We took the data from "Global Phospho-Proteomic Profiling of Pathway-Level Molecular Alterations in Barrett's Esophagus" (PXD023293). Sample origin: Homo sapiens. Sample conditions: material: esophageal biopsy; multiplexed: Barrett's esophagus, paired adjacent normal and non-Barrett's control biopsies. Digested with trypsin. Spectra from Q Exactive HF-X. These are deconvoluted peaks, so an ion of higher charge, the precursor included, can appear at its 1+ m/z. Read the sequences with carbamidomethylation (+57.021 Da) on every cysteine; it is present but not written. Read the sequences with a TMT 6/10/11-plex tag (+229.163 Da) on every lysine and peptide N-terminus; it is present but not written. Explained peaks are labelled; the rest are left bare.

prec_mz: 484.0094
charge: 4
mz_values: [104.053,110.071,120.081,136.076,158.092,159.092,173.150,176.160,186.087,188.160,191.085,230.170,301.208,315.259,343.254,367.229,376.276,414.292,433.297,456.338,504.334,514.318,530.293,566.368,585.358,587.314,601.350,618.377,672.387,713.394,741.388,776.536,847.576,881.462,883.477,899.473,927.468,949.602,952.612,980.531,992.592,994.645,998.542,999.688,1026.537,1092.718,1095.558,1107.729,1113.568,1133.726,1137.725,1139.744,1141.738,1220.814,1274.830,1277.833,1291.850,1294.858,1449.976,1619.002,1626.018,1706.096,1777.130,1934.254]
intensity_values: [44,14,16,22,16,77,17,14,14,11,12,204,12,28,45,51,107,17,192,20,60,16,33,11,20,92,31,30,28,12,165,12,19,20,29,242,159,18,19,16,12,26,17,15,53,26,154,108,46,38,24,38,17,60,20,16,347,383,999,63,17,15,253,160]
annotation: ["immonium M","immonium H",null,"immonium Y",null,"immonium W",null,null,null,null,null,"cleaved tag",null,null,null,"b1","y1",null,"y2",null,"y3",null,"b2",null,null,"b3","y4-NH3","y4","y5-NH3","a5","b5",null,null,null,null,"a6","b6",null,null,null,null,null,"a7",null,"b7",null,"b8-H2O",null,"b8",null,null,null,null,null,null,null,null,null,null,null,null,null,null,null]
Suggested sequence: HYGPGWVSMANAGK
Certainty: 0.99
Also possible: nothing close
Modified residues: only the fixed ones
Chemical formula: C82[13C]8H135N21[15N]2O22S
Theoretical neutral mass: 1932.0082 Da
Share of listed intensity explained: 38%
Backbone bonds with an ion: 11 of 13
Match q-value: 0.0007
From protein: Peptidyl-prolyl cis-trans isomerase B (PPIB, P23284)
Position in protein: 132-145
Organism: Homo sapiens
Measured neutral mass: 1932.008 Da